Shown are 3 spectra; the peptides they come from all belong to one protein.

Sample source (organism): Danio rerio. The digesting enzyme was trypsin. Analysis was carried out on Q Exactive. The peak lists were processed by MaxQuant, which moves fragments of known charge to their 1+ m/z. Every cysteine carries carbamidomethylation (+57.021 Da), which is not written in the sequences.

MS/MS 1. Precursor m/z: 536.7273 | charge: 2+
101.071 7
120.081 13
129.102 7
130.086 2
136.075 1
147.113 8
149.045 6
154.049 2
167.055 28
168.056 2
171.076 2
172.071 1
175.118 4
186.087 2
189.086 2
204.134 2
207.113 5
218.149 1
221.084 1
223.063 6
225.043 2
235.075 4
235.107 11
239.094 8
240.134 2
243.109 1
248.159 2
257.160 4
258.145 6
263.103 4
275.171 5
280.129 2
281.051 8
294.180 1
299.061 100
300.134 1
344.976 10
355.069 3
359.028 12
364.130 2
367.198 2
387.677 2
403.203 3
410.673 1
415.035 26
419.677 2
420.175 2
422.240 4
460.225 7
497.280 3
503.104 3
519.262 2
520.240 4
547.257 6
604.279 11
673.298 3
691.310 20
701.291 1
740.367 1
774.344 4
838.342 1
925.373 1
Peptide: FSM(+15.99)SGSGGGGGR
Confidence: 0.99
Peak labels: 175.118 y1, 403.203 y5, 460.225 y6, 547.257 y7, 604.279 y8, 691.310 y9, 838.342 y10, 419.677 y10(2+), 925.373 y11, 235.107 b2, 673.298 y9-H2O, 774.344 y10-CH4SO, 387.677 y10-CH4SO(2+), 410.673 y10-H2O(2+), 364.130 b3-H2O, 207.113 a2, 172.071 GGG internal, 120.081 Imm-F

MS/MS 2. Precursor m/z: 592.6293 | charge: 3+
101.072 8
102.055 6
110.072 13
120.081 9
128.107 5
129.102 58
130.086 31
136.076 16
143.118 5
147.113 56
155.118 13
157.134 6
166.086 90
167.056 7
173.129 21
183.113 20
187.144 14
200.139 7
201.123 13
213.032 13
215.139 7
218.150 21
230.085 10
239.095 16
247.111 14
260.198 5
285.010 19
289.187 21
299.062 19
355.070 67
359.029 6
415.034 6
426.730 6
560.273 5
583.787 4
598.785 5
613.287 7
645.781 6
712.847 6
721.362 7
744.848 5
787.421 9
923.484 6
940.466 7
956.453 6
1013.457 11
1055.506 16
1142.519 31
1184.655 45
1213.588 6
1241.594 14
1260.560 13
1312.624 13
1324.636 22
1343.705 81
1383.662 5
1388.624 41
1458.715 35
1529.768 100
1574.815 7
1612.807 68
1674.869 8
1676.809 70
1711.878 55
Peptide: VM(+15.99)ADIREHYEQVAAK
Confidence: 0.99
Peak labels: 147.113 y1, 218.150 y2, 289.187 y3, 1343.705 y11, 1529.768 y13, 1676.809 y14, 247.111 b2, 1260.560 b10, 1388.624 b11, 129.102 y1-H2O, 130.086 y1-NH3, 200.139 y2-H2O, 201.123 y2-NH3, 1213.588 y10-NH3, 721.362 y12-NH3(2+), 1612.807 y14-CH4SO, 183.113 b2-CH4SO, 101.072 Imm-Q, 102.055 Imm-E, 110.072 Imm-H, 136.076 Imm-Y

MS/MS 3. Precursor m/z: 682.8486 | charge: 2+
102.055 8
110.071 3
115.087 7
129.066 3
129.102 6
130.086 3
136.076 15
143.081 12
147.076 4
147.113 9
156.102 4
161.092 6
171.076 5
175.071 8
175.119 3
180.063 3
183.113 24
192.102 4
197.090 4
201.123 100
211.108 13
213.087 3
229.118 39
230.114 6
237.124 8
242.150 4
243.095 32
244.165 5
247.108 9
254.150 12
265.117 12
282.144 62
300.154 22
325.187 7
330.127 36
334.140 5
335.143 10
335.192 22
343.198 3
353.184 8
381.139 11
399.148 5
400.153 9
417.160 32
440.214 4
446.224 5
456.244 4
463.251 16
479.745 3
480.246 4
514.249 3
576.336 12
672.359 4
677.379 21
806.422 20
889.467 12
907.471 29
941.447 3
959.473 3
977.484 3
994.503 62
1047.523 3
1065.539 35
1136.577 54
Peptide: EVAASTETLQSTK
Confidence: 0.99
Peak labels: 147.113 y1, 335.192 y3, 463.251 y4, 576.336 y5, 677.379 y6, 806.422 y7, 907.471 y8, 994.503 y9, 1065.539 y10, 1136.577 y11, 229.118 b2, 300.154 b3, 129.102 y1-H2O, 130.086 y1-NH3, 446.224 y4-NH3, 889.467 y8-H2O, 977.484 y9-NH3, 1047.523 y10-H2O, 211.108 b2-H2O, 282.144 b3-H2O, 353.184 b4-H2O, 440.214 b5-H2O, 102.055 a1, 201.123 a2, 115.087 AA-CO internal, 143.081 AA internal, 230.114 AAS internal, 242.150 LQ internal, 325.187 TLQ-H2O internal, 343.198 TLQ internal

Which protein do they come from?
Keratin 91 (krt91, Q6DHB6).

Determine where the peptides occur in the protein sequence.
FSMSGSGGGGGR (22-33), VMADIREHYEQVAAK (271-285), EVAASTETLQSTK (304-316).

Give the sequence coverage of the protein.
Together they cover 40 out of 466 residues (9%).